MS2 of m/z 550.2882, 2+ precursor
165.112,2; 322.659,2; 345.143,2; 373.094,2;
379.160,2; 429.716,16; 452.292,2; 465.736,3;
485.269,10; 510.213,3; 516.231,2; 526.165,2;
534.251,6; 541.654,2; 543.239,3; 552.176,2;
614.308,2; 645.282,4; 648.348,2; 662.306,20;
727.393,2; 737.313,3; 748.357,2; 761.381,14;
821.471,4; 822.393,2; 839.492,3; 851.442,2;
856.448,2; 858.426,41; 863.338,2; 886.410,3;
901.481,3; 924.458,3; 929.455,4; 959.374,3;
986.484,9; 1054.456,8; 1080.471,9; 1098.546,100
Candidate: LGAPVQETER
Estimated confidence: almost certain, 99%
Elemental formula: C46H78N14O17 | Calculated monoisotopic mass: 1098.5669 Da | Share of listed intensity explained: 37% | Bond coverage: 6 of 9 | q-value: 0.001 | Protein's organism: Periconia digitata | Precursor neutral mass: 1098.562 Da | Peptide ends: one end was not made by the enzyme
Assignments: 429.716 y7++; 534.251 y4; 645.282 y5-NH3; 662.306 y5; 761.381 y6; 858.426 y7; 929.455 y8; 986.484 y9

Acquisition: This one is from Periconia digitata. Recorded for this sample: strain: Y3 (CNCM I-4278); material: mycelium. For digestion, trypsin was used. Measured on timsTOF Pro.